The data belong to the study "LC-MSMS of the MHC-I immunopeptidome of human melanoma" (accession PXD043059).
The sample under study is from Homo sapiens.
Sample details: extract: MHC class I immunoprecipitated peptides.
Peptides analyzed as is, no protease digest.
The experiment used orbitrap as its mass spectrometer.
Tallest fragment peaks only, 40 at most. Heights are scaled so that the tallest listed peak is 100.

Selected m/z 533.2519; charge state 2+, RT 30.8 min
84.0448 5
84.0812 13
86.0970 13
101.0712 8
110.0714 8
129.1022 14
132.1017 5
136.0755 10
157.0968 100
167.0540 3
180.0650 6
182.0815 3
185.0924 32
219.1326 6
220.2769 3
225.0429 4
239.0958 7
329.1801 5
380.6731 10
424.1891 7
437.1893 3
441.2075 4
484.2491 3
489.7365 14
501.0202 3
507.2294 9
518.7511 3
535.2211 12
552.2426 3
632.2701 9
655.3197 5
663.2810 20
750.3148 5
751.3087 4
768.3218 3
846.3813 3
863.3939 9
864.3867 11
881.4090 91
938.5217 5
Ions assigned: y1 132.10, y2 219.13, y4 484.25, y6 655.32, y8 881.41, y8^2 441.21, y9^2 489.74, b2 185.09, b8^2 424.19, y3-H2O 329.18, y8-H2O 863.39, y8-NH3 864.39, b5-H2O 507.23, a2 157.10, internal-NGHQ 437.19, internal-PENGHQ 663.28, E-H2O immonium 84.04, L/I immonium 86.10, Q immonium 101.07, H immonium 110.07
Best hit: SPPENGHQSL, 99%
Chemical formula: C44H68N14O17
Precursor mass error: +0.5 ppm
Intensity explained: 74%
Backbone bonds with an ion: 6 of 9
Protein: Exportin-T (XPOT, O43592)
Position in protein: 577-586